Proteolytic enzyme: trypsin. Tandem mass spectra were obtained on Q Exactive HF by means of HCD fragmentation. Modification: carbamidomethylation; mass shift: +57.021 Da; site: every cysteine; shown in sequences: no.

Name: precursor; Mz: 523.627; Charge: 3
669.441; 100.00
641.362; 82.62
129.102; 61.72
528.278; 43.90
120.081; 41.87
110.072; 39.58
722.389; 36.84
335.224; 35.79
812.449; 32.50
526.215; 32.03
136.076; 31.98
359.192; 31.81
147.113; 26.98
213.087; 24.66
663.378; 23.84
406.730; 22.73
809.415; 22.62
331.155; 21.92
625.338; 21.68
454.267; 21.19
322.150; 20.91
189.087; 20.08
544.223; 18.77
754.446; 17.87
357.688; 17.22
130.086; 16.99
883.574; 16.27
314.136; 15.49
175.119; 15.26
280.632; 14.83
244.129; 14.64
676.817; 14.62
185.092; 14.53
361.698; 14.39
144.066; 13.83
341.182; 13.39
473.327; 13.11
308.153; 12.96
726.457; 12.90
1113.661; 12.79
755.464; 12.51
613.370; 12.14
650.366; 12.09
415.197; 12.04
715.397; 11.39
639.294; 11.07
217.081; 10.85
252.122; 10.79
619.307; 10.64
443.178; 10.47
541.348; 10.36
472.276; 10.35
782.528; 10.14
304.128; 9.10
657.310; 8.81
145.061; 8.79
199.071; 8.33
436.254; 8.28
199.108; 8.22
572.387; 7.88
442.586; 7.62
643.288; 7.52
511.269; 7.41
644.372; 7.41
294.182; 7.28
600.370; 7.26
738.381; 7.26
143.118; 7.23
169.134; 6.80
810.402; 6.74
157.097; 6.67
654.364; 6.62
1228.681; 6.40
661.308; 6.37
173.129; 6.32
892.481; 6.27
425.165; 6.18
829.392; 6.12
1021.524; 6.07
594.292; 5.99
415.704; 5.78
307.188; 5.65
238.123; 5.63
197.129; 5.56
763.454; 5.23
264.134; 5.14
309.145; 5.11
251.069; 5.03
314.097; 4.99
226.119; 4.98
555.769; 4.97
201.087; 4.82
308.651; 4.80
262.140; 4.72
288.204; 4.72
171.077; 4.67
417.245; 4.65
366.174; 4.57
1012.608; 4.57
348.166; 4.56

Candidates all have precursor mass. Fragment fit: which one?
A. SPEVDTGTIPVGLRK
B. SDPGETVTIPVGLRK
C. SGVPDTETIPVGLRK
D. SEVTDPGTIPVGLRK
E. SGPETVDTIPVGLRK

The answer is C. Match counts for b and y ions: 9 for A, 7 for B, 14 for C, 8 for D and 8 for E.

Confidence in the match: confident, 99%
Fragment matches: 129.10 is y1-H2O | 130.09 is y1-NH3 | 145.06 is b2 | 147.11 is y1 | 226.12 is b3-H2O | 244.13 is b3 | 314.14 is internal PDT | 335.22 is y6²⁺ | 341.18 is b4 | 442.59 is y12³⁺ | 443.18 is internal PDTE | 473.33 is y4 | 544.22 is internal PDTET | 572.39 is y5 | 654.36 is y12-H2O²⁺ | 657.31 is internal PDTETI | 663.38 is y12²⁺ | 669.44 is y6 | 782.53 is y7 | 883.57 is y8 | 1012.61 is y9 | 1113.66 is y10 | 1228.68 is y11
Likely interfering peptide: HVEHGTVSPPSFFK [z=3] - 294.18 is y2 | 366.17 is b3 | 528.28 is y4 | 625.34 is y5 | 661.31 is b6 | 722.39 is y6 | 809.42 is y7